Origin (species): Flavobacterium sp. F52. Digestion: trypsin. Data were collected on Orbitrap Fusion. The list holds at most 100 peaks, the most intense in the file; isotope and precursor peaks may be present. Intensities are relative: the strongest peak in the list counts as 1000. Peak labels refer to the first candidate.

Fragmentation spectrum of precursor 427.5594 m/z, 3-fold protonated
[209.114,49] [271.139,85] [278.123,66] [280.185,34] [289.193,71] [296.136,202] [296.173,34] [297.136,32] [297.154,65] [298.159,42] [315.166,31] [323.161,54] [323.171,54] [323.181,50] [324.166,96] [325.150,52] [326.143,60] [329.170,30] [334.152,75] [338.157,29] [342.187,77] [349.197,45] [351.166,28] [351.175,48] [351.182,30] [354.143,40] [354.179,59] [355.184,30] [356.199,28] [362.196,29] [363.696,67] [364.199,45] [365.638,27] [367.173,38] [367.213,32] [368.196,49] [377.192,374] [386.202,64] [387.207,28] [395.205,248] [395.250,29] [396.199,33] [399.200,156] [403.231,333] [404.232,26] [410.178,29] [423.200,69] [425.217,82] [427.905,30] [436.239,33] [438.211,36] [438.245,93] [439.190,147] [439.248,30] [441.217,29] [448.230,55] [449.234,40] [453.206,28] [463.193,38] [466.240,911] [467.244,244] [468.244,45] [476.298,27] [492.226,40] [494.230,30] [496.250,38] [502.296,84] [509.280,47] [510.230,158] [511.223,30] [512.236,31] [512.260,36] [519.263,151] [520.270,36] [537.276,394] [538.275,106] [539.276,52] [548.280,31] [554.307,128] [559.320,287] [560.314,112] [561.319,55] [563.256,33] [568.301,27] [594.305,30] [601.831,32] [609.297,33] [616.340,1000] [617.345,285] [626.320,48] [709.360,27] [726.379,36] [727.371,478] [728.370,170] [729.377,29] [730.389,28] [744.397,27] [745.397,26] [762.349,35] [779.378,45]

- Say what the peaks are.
  403.23 y4, 502.30 y5 +V, 559.32 y6 +G, 616.34 y7 +G, 744.40 y8 +Q, 296.14 b3 +AHS, 395.21 b4 +V, 466.24 b5 +A, 537.28 b6 +A, 779.38 b9 +QGG, 386.20 y4-17, 727.37 y8-17, 278.12 b3-18, 377.19 b4-18, 448.23 b5-18, 519.26 b6-18, 324.17 b7-18^2, 762.35 b9-17, 438.25 a5, 509.28 a6, 271.14 internal-AAQ, 387.21 y4-17 iso1, 404.23 y4 iso1, 439.25 a5 iso1, 467.24 b5 iso1, 468.24 b5 iso2, 520.27 b6-18 iso1, 538.28 b6 iso1, 539.28 b6 iso2, 617.35 y7 iso1, 728.37 y8-17 iso1, 729.38 y8-17 iso2

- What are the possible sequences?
  AHSVAAQGGVNAAK, probability 99%

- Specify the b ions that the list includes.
  b3, b4, b5, b6 and b9.